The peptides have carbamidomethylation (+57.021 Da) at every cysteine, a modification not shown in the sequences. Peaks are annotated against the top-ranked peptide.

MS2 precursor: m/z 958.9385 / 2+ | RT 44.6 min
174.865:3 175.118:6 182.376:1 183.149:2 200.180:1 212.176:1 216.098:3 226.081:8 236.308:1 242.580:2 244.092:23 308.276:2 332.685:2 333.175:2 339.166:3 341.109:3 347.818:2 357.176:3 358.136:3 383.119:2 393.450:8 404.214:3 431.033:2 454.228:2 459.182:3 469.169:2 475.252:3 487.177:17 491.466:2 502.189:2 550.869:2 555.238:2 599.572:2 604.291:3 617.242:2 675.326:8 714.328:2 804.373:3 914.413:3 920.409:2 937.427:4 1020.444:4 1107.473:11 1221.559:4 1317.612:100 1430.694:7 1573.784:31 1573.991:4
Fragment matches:
y13 1317.612
b2 244.092
b4 487.177
y11 1107.473
b2-H2O 226.081
y7 675.326
y14 1430.694
y10 1020.444
b3 358.136
y5 475.252
y6 604.291
y8 804.373
int. NEL-H2O 339.166
int. NEL 357.176
y4 404.214
b3-NH3 341.109
a2 216.098
a4 459.182
int. NELP 454.228
y3 333.175
b4-H2O 469.169
ID: NENELPLSESEAEAAGEK
Assignment confidence: 99%
PTMs: none
Monoisotopic mass: 1915.8647 Da
Error: -1.2 ppm
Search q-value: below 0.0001
Protein: Glycogen debranching enzyme (A0A3Q0KC14)
Residues: 391-408
Organism: Schistosoma mansoni

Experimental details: Biological source: Schistosoma mansoni. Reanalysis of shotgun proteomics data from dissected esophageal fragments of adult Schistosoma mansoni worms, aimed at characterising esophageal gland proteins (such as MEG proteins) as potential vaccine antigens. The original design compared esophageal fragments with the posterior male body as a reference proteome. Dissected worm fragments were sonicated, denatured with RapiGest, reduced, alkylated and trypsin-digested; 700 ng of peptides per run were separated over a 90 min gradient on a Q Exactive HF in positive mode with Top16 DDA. Conditions of this sample: material: esophageal fragment of adult worm; time: adult, 45 days after mouse infection. Proteins were subjected to digestion with trypsin. Measured on Q Exactive HF.